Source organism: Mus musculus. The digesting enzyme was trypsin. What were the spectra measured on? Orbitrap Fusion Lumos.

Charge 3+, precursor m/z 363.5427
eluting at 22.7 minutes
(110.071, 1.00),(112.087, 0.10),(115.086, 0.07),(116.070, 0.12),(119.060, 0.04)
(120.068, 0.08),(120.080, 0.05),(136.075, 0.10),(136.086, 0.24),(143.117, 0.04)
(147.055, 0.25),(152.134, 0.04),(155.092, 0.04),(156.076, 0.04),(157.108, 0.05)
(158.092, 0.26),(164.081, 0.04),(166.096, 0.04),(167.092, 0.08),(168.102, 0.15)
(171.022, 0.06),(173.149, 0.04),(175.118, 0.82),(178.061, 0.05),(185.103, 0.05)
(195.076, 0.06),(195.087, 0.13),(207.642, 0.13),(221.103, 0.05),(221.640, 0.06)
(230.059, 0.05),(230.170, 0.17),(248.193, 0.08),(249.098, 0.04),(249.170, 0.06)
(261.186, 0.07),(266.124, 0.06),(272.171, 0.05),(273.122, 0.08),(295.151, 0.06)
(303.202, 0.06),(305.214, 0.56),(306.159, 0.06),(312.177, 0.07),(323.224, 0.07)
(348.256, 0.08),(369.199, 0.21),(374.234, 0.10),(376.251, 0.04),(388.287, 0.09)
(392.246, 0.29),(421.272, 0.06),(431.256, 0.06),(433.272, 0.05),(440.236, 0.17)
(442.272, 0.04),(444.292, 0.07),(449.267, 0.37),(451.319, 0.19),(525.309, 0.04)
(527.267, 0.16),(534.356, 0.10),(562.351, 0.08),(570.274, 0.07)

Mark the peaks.
y(1) 175.118, y(2) 312.177, y(3) 369.199, y(3) 2+ 185.103, y(4) 440.236, y(5) 527.267, b(1) 392.246, b(2) 449.267, b(3) 562.351, y(1)-H2O 157.108, y(1)-NH3 158.092, y(2)-NH3 295.151, b(2)-H2O 431.256, a(2) 421.272, a(3) 534.356, int(GH-CO) 167.092, int(GH) 195.087, int(AGH) 266.124, imm(H) 110.071, imm(R-NH3) 112.087, tag ion 305.214

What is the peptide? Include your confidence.
(tmtpro)-SGLSAGHR (very strong, 99%)